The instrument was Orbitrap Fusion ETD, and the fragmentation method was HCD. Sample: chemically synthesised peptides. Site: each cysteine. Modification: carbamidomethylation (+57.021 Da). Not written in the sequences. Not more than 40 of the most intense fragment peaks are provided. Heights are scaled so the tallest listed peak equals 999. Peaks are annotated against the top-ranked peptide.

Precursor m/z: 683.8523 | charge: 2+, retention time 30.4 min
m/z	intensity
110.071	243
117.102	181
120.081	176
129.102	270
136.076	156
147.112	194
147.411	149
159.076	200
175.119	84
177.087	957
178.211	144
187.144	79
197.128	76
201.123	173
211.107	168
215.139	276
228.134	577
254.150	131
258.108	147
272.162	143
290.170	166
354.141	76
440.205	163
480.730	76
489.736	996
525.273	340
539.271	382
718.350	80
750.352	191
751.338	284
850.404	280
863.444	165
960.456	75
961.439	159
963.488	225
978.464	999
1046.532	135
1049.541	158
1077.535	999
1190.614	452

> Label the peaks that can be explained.
b8 (978.464), b9 (1077.535), b8 2+ (489.736), y2 (177.087), b2 (228.134), b10 (1190.614), b9 2+ (539.271), int(LT) (215.139), H immonium (110.071), y2-H2O (159.076), b6 (750.352), b2-NH3 (211.107), y3 (290.170), b7 (863.444), b8-NH3 (961.439), a9 (1049.541), int(QE) (258.108), y3-H2O (272.162), int(LT-CO) (187.144), b8-H2O 2+ (480.730), int(LT-H2O) (197.128), b8-H2O (960.456)

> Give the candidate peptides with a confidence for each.
VQEQQHLDVLTG
Chance of being right: 0.99
Other candidates: none close

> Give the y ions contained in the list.
y2 and y3.